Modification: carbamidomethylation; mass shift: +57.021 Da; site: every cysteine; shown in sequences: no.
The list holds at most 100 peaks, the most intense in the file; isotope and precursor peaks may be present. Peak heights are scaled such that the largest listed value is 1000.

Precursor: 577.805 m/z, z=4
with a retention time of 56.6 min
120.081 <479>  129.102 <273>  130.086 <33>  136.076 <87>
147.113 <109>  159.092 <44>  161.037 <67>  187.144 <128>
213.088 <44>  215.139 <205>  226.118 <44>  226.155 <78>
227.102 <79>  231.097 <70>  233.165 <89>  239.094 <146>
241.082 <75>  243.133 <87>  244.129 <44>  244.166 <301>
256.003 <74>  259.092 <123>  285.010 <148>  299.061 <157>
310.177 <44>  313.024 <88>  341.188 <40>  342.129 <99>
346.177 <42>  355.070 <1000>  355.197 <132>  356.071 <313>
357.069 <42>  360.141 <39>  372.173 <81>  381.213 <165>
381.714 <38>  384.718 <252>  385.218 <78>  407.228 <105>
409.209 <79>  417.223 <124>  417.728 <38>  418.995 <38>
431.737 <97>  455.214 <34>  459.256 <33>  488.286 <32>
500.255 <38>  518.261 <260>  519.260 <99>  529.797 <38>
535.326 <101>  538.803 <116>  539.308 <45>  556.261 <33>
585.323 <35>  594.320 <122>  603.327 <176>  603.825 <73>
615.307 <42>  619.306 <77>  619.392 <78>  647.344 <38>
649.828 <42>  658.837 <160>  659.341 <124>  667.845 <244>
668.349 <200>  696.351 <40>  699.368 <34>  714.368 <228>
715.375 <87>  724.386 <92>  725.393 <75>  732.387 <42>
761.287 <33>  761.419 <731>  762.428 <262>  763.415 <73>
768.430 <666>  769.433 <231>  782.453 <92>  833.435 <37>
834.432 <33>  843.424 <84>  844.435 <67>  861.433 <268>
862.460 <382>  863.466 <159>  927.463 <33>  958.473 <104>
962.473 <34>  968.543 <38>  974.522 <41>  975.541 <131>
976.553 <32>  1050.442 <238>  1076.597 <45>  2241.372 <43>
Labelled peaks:
m/z 120.08: imm F
m/z 129.10: y1-H2O
m/z 130.09: y1-NH3
m/z 136.08: imm Y
m/z 147.11: y1
m/z 187.14: internal-TL-CO
m/z 213.09: internal-ET-H2O
m/z 215.14: internal-TL
m/z 226.16: y2-H2O
m/z 227.10: internal-PE
m/z 231.10: internal-ET
m/z 241.08: internal-EE-H2O
m/z 243.13: internal-IE
m/z 244.13: internal-N(deam)K
m/z 244.17: y2
m/z 259.09: internal-EE
m/z 342.13: internal-EET-H2O
m/z 355.20: internal-PEK
m/z 360.14: internal-EET
m/z 381.21: y6²⁺
m/z 381.71: y6²⁺+i
m/z 407.23: y3
m/z 431.74: y7²⁺
m/z 518.26: internal-PEKY
m/z 519.26: internal-PEKY+i
m/z 529.80: y9-H2O²⁺
m/z 535.33: y4
m/z 538.80: y9²⁺
m/z 539.31: y9²⁺+i
m/z 585.32: b5
m/z 594.32: y10-H2O²⁺
m/z 603.33: y10²⁺
m/z 603.83: y10²⁺+i
m/z 647.34: y5-NH3
m/z 658.84: y11-H2O²⁺
m/z 659.34: y11-H2O²⁺+i
m/z 667.85: y11²⁺
m/z 668.35: y11²⁺+i
m/z 696.35: b6-H2O
m/z 714.37: b6
m/z 715.38: b6+i
m/z 724.39: y12²⁺
m/z 761.42: y6
m/z 762.43: y6+i
m/z 833.44: a7
m/z 834.43: a7+i
m/z 843.42: b7-H2O
m/z 844.44: b7-H2O+i
m/z 861.43: b7
m/z 862.46: y7
m/z 863.47: y7+i
m/z 974.52: b8
m/z 975.54: y8
m/z 976.55: y8+i
m/z 1076.60: y9
Top hit: VN(deam)KIEEFLEETLTPEKYPK, confident, 99%
Chemical formula: C106H166N22O35; Theoretical neutral mass: 2307.1886 Da; Intensity explained: 59%; Bonds covered: 13 of 18; Taxon: Homo sapiens; Precursor neutral mass: 2307.191 Da; Order taken from the database: V1-E5, P14-E15

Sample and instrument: This one is from Homo sapiens. Fragmentation technique: HCD.